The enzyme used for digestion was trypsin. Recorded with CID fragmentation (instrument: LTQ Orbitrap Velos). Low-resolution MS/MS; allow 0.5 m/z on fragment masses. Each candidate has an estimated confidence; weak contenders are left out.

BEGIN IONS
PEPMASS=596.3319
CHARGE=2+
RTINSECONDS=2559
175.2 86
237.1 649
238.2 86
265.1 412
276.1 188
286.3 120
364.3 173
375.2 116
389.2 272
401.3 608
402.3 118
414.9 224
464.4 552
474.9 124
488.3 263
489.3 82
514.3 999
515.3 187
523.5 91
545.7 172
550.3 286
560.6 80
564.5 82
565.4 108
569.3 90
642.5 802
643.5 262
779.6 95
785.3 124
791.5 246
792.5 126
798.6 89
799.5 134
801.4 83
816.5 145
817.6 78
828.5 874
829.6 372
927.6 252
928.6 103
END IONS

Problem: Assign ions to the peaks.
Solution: 175.2 y1, 401.3 y3, 514.3 y4, 642.5 y5, 828.5 y6, 414.9 y6²⁺, 927.6 y7, 464.4 y7²⁺, 265.1 b2, 364.3 b3, 550.3 b4, 791.5 b6, 286.3 y2-H2O, 237.1 a2, 402.3 y3 13C, 515.3 y4 13C, 643.5 y5 13C, 792.5 b6 13C, 829.6 y6 13C, 928.6 y7 13C

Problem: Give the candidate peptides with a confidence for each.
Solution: {"TYVWKIPER": "99%"}

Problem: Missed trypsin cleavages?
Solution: 1 skipped, after K5.